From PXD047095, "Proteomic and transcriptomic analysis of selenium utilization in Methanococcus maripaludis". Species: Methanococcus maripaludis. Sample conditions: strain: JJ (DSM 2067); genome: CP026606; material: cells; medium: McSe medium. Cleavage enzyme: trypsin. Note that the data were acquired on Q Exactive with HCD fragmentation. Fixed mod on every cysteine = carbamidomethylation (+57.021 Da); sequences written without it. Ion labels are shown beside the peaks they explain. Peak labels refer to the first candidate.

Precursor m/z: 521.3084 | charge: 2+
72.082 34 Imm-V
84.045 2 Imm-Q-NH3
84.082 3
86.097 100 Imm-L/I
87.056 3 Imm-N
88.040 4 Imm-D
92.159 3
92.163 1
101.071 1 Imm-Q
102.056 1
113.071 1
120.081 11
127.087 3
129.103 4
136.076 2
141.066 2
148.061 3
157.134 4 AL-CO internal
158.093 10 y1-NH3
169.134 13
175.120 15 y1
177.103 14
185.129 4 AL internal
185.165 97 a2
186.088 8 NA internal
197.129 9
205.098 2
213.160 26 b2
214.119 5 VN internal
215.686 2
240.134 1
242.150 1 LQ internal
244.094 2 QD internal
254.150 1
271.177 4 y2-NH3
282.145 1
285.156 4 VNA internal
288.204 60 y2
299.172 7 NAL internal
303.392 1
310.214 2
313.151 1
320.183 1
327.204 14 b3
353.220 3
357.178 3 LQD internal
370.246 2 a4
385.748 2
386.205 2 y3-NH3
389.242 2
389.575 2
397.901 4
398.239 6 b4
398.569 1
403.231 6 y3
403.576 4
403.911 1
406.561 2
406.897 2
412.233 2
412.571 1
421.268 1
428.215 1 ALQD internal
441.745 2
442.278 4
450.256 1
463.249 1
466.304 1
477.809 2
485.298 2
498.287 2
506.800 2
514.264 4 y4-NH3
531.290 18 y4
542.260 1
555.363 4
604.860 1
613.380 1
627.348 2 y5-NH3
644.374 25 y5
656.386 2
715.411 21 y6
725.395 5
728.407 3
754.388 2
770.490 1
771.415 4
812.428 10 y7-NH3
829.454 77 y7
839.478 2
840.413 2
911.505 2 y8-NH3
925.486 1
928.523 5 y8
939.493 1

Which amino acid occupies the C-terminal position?
Arginine, R.

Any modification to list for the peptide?
No modification to report.

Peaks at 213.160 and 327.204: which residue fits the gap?
A gap of 114.044 fits asparagine (N), residue mass 114.043.

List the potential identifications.
LVNALQDIR (almost certain, 99%)

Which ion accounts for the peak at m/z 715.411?
m/z 715.411 is y6: the last 6 residues (ALQDIR), charge 1+.

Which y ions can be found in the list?
y1, y2, y3, y4, y5, y6, y7 and y8.

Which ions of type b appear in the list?
b2, b3 and b4.